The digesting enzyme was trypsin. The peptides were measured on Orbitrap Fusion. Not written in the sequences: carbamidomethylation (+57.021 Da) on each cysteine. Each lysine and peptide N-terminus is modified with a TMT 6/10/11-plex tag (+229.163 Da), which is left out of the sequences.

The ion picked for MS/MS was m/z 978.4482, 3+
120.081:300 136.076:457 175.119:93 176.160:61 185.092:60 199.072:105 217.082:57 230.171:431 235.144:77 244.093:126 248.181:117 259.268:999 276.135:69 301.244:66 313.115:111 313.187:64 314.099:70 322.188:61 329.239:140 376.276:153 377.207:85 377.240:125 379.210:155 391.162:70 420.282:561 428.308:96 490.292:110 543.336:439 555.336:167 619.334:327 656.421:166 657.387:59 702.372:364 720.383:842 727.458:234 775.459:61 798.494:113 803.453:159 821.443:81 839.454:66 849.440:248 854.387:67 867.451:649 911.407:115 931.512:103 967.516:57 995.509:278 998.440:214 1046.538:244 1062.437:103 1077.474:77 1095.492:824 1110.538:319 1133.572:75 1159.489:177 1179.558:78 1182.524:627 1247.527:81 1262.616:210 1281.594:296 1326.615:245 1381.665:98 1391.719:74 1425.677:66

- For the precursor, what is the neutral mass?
  A neutral mass of 2932.323 Da follows from (m/z − 1.00728) × 3.

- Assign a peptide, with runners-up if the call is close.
  M[+15.9949]IETFQDSEYVVSPSGSCTTM[+15.9949]FR
Confidence: near certain

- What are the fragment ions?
  120.08 (F immonium), 136.08 (Y immonium), 175.12 (y1), 230.17 (intact tag), 322.19 (y2), 377.21 (b1), 391.16 (internal FQD), 490.29 (b2), 555.34 (b3-CH4SO), 619.33 (b3), 702.37 (b4-H2O), 720.38 (b4), 803.45 (b5-CH4SO), 839.45 (a5), 849.44 (b5-H2O), 854.39 (y7-CH4SO), 867.45 (b5), 911.41 (y8-CH4SO), 931.51 (b6-CH4SO), 967.52 (a6), 995.51 (b6), 998.44 (y9-CH4SO), 1046.54 (b7-CH4SO), 1062.44 (y9), 1095.49 (y10-CH4SO), 1110.54 (b7), 1133.57 (b8-CH4SO), 1159.49 (y10), 1179.56 (b8-H2O), 1182.52 (y11-CH4SO), 1262.62 (b9-CH4SO), 1281.59 (y12-CH4SO), 1326.62 (b9), 1425.68 (b10-CH4SO)